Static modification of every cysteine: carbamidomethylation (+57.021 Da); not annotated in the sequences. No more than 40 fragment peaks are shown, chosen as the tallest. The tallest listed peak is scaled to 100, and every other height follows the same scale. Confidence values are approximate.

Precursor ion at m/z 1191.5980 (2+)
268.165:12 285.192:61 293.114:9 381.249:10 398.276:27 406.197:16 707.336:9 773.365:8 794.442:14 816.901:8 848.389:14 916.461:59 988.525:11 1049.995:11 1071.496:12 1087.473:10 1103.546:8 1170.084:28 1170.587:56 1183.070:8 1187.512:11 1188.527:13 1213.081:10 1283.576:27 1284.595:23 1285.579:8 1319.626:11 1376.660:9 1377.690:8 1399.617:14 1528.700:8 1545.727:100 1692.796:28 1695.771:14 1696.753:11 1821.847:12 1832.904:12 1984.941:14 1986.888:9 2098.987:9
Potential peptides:
  [Carbamyl]-IKIYEFPETDDEEENKLVK [0.90]
Molecular formula: C106H164N24O38
Calculated monoisotopic mass: 2381.1638 Da
Error: +7.4 ppm
Explained intensity: 47%
Source protein: Septin-7 (SEPTIN7, Q16181)
Protein's organism: Homo sapiens
Order not fixed by the main ion series: I1-K2, P7-E8, T9-D10, E12-K19
Interpreted peaks: y8 988.525; y9 +D 1103.546; y11 +TD 1319.626; y13 +PE 1545.727; y13 2+ 773.365; y14 +F 1692.796; y15 +E 1821.847; y16 +Y 1984.941; b2 +[Carbamyl]-IK 285.192; b3 +I 398.276; y13-NH3 1528.700; b2-NH3 268.165; b3-NH3 381.249; b11-H2O 1376.660; p-NH3 2+ 1183.070; int(YE) 293.114; int(IYE) 406.197

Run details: The origin of the sample is Homo sapiens. Sample details: strain: LoVo. Enzyme used for proteolysis: trypsin. Peptides were fragmented with HCD.